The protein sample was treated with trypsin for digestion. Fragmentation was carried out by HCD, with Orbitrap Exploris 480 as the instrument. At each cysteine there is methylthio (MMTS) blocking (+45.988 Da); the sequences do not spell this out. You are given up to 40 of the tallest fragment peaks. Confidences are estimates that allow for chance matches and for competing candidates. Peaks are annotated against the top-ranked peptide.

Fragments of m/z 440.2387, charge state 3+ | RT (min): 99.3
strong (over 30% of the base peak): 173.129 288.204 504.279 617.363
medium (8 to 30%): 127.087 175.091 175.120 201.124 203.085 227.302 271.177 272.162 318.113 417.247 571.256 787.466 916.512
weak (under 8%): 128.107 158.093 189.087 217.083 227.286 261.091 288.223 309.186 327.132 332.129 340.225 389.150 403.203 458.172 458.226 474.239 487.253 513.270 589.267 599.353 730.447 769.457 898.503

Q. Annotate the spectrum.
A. 175.12 is y1 +R | 288.20 is y2 +L | 417.25 is y3 +E | 504.28 is y4 +S | 617.36 is y5 +L | 309.19 is y5^2 | 730.45 is y6 +I | 787.47 is y7 +G | 916.51 is y8 +E | 201.12 is b2 +SI | 272.16 is b3 +A | 403.20 is b4 +M | 589.27 is b6 +EG | 158.09 is y1-NH3 | 271.18 is y2-NH3 | 487.25 is y4-NH3 | 599.35 is y5-H2O | 769.46 is y7-H2O | 898.50 is y8-H2O | 571.26 is b6-H2O | 173.13 is a2 | 175.09 is internal-AM-CO | 189.09 is internal-SE-CO | 203.09 is internal-AM | 217.08 is internal-SE | 261.09 is internal-ME | 318.11 is internal-MEG | 332.13 is internal-AME | 389.15 is internal-AMEG

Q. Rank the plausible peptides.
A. SIAMEGILSELR, probability 0.99

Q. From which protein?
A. Methylcrotonoyl-CoA carboxylase beta chain, mitochondrial (MCCB, Q9LDD8), residues 65 to 76; it is shared, with other genes numbering 1.